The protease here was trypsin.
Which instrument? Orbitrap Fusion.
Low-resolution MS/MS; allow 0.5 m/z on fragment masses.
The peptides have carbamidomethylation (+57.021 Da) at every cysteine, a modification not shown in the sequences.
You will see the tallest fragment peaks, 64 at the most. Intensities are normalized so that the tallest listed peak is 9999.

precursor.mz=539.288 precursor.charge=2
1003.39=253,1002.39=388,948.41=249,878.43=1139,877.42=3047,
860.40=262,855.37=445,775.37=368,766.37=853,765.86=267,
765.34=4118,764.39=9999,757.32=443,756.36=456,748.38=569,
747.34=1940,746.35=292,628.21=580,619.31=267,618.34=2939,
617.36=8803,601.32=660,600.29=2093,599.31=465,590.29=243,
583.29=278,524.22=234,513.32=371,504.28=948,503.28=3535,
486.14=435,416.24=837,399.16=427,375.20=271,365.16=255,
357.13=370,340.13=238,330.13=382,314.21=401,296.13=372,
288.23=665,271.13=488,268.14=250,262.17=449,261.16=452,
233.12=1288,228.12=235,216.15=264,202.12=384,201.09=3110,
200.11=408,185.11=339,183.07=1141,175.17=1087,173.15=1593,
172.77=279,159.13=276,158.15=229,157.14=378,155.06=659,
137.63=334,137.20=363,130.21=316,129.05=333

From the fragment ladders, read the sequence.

The neutral mass of the precursor (m/z 539.288, 2+) is 1076.561 Da.

y ions read from the C-terminal end; the starting point is water plus a proton (19.018):
y1 175.17: +156.15 = R
y2 288.23: +113.06 = L/I
y3 416.24: +128.01 = K/Q
y4 503.28: +87.04 = S
y5 617.36: +114.08 = N
y6 764.39: +147.03 = F
y7 877.42: +113.03 = L/I
Subtract the last y ion from the whole peptide (MH+): 200.15 = maybe A + E, or L/I + S, or T + V; order not shown

Series: b; read from: N-terminus; start: a proton (1.007):
b2 201.09: +200.08 = maybe A + E, or L/I + S, or T + V; order not shown
b3 314.21: +113.12 = L/I

Result: <200.08>LFNS(K/Q)LR, incomplete where a mass is shown. Read L as L or I.

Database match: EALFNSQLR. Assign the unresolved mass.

The gap of 200.08 is EA, calculated 200.080.
The whole peptide comes to 1076.561 Da, against 1076.561 measured.

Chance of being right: 99%
Peak labels: y6 = 764.39, y5 = 617.36, y6 isotope = 765.34, y4 = 503.28, b2 = 201.09, y7 = 877.42, y5 isotope = 618.34, y5-NH3 = 600.29, y6-NH3 = 747.34, a2 = 173.15, b2-H2O = 183.07, y7 isotope = 878.43, y1 = 175.17, y4 isotope = 504.28, y3 = 416.24, y2 = 288.23, y5-NH3 isotope = 601.32, y6-NH3 isotope = 748.38, y2-NH3 = 271.13, y5-H2O = 599.31, b3 = 314.21, y1-H2O = 157.14, b3-H2O = 296.13, y6-H2O = 746.35